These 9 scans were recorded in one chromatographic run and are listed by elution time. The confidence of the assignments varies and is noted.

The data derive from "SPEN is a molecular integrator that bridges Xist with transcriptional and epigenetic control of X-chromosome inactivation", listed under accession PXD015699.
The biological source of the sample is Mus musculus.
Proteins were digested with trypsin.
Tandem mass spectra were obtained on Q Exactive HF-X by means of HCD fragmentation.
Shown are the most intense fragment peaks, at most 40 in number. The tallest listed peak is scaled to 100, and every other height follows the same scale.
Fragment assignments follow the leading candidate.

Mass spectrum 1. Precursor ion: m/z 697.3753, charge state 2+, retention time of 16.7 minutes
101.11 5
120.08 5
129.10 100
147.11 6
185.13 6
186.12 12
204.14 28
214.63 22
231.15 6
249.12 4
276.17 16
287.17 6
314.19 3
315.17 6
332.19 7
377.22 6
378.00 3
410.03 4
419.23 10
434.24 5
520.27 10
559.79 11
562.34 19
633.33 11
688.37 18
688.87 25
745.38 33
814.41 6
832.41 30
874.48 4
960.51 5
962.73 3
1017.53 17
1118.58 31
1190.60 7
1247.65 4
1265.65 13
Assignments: 101.11 is a(1); 120.08 is Imm-F; 129.10 is y(1)-H2O; 147.11 is y(1); 186.12 is y(2)-H2O; 204.14 is y(2); 249.12 is internal FT; 276.17 is b(2); 287.17 is internal TGK; 314.19 is y(3)-H2O; 315.17 is y(3)-NH3; 332.19 is y(3); 377.22 is b(3); 419.23 is y(4); 434.24 is b(4); 520.27 is y(5); 559.79 is y(11)++; 562.34 is b(5); 633.33 is y(12)++; 688.37 is parent-H2O++; 688.87 is parent-NH3++; 745.38 is y(7); 814.41 is y(8)-H2O; 832.41 is y(8); 874.48 is b(8); 960.51 is y(9); 1017.53 is y(10); 1118.58 is y(11); 1190.60 is b(11); 1247.65 is b(12); 1265.65 is y(12)
ID: KFTGKSPQTSQGK 99%

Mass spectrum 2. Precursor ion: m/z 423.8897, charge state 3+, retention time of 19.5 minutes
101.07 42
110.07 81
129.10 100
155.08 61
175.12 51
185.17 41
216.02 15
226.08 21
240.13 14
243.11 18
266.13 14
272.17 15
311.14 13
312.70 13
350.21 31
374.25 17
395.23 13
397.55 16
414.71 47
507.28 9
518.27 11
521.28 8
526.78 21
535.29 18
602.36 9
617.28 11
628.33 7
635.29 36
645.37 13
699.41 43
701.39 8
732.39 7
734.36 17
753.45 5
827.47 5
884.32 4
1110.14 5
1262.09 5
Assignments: 101.07 is Imm-Q; 175.12 is y(1); 311.14 is b(3)-H2O; 350.21 is y(6)++; 374.25 is y(3); 526.78 is y(9)-NH3++; 535.29 is y(9)++; 602.36 is y(5); 699.41 is y(6); 827.47 is y(7)
ID: EAQNQPIDKAR 99%

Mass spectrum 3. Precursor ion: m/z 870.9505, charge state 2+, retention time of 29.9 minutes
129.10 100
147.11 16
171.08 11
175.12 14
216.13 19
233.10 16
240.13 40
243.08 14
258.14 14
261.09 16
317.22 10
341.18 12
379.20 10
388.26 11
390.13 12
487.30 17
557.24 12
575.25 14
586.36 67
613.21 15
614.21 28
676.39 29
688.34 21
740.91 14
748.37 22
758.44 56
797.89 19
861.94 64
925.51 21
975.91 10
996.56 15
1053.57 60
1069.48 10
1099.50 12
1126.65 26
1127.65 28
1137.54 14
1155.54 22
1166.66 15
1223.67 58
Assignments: 129.10 is y(1)-H2O; 147.11 is y(1); 233.10 is a(2); 240.13 is internal EK-H2O; 243.08 is b(2)-H2O; 258.14 is internal EK; 261.09 is b(2); 317.22 is y(3); 341.18 is internal PTAA; 388.26 is y(4); 390.13 is b(3); 557.24 is b(5)-H2O; 575.25 is b(5); 586.36 is y(6); 676.39 is y(14)++; 688.34 is b(6); 740.91 is y(15)++; 748.37 is b(15)++; 797.89 is b(16)++; 861.94 is parent-H2O++; 925.51 is y(9); 996.56 is y(10); 1053.57 is y(11); 1137.54 is b(11)-H2O; 1166.66 is y(12); 1223.67 is y(13)
ID: EMEKGLGATTHPTAAVK 99%

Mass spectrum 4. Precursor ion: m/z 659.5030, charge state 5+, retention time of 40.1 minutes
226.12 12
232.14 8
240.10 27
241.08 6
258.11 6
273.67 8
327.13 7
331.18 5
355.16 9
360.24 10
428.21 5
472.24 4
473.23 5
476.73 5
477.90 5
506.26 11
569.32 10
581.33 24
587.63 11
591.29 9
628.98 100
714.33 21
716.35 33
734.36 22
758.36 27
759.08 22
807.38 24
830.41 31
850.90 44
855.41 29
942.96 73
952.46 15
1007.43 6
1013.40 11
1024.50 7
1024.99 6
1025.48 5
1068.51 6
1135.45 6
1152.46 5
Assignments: 226.12 is internal PQ; 240.10 is b(2)-H2O; 241.08 is b(2)-NH3; 258.11 is b(2); 327.13 is b(3)-H2O; 477.90 is y(12)+++; 591.29 is internal PQEVH; 628.98 is y(16)+++; 716.35 is y(12)++; 830.41 is y(14)++; 942.96 is y(16)++; 1013.40 is b(9)-H2O; 1024.50 is y(17)++
ID: EQSSYHGNQQSYPQEVHSSSRIEEFSPR 60%

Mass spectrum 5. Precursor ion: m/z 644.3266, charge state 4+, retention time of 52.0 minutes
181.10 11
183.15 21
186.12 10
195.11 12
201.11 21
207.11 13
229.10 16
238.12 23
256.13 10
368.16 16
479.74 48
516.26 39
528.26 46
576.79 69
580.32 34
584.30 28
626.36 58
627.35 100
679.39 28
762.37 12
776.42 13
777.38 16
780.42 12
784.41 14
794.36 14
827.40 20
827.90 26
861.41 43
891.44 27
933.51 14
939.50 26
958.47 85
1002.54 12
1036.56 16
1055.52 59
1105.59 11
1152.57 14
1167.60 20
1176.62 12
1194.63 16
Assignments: 195.11 is internal PP; 201.11 is a(2); 229.10 is b(2); 238.12 is internal APS-H2O; 256.13 is internal APS; 479.74 is y(8)++; 528.26 is y(9)++; 576.79 is y(10)++; 584.30 is b(12)++; 861.41 is y(7); 958.47 is y(8); 1055.52 is y(9); 1152.57 is y(10); 1167.60 is b(12)
ID: MPPAPSHPVGPVPSAPPPPEQMQTK 90%

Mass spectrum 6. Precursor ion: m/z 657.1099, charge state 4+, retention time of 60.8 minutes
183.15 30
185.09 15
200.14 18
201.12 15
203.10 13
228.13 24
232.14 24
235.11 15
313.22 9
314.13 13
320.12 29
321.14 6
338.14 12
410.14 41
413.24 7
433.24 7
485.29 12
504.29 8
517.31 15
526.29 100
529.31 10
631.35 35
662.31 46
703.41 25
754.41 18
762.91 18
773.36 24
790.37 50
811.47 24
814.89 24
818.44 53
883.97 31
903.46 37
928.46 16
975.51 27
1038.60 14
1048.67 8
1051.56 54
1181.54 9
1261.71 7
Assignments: 200.14 is a(2); 228.13 is b(2); 413.24 is y(7)++; 504.29 is y(4); 526.29 is y(9)++; 631.35 is y(11)++; 811.47 is b(7); 1038.60 is b(9); 1051.56 is y(9); 1261.71 is y(11)
ID: NLNKIIDINYYPIPEAHLSNKR 90%

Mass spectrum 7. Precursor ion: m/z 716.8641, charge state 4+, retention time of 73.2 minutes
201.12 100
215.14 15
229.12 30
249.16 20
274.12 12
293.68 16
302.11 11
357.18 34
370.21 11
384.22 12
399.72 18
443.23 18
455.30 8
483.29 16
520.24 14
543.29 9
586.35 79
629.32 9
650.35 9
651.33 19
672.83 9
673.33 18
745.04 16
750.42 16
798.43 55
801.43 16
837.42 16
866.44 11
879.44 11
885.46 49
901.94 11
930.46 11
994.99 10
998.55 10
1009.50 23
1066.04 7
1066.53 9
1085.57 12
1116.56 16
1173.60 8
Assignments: 201.12 is a(2); 215.14 is internal IT; 229.12 is b(2); 293.68 is y(4)++; 357.18 is b(3); 399.72 is y(6)++; 443.23 is y(7)++; 520.24 is b(4); 543.29 is y(9)++; 586.35 is y(4); 629.32 is y(11)++; 672.83 is y(12)++; 673.33 is y(18)+++; 798.43 is y(6); 837.42 is y(15)++; 879.44 is y(23)+++; 885.46 is y(7); 901.94 is y(16)++; 998.55 is y(8); 1009.50 is y(18)++; 1066.04 is y(19)++; 1085.57 is y(9); 1116.56 is y(20)++
ID: DLQYITISKEELSSGDSLSPDPWKR 99%

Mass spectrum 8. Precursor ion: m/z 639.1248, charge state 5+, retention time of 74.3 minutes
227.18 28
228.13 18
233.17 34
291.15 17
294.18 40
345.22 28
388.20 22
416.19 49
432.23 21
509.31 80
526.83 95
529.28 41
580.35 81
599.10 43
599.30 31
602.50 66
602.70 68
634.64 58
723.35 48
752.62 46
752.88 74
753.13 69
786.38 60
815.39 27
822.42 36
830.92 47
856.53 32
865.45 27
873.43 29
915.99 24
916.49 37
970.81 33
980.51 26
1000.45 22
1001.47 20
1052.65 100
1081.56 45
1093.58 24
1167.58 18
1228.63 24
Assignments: 294.18 is y(2); 416.19 is internal PGGGF; 509.31 is y(4); 529.28 is internal PGGGFI; 580.35 is y(5); 915.99 is y(16)-H2O++; 916.49 is y(16)-NH3++; 970.81 is y(26)+++; 1081.56 is y(10); 1228.63 is b(12)
ID: ALPGGGFIEEEKDELLQHFSATNQASKFK 60%

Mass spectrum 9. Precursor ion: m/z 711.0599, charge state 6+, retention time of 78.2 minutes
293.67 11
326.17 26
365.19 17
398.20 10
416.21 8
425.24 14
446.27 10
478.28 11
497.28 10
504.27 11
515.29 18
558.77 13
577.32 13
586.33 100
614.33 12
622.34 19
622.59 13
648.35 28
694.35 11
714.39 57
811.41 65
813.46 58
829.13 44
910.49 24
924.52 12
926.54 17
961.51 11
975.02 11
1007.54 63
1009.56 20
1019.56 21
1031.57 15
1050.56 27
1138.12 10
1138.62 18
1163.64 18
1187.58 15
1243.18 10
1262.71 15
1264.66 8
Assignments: 326.17 is internal PLD; 365.19 is b(3); 416.21 is internal KGET; 425.24 is internal VPLD; 446.27 is y(4); 478.28 is b(4); 504.27 is y(9)++; 577.32 is y(5); 648.35 is y(6); 694.35 is b(6); 811.41 is y(7); 829.13 is y(22)+++; 910.49 is y(8); 961.51 is b(9)-H2O; 1007.54 is y(9); 1050.56 is b(10); 1138.12 is y(20)++; 1138.62 is y(20)++ 13C; 1163.64 is b(11); 1243.18 is y(22)++; 1262.71 is b(12); 1264.66 is y(11)
ID: VQHITDATLAIVKGETVPLDVLQIKGEKEQPVYAMTGLR 90%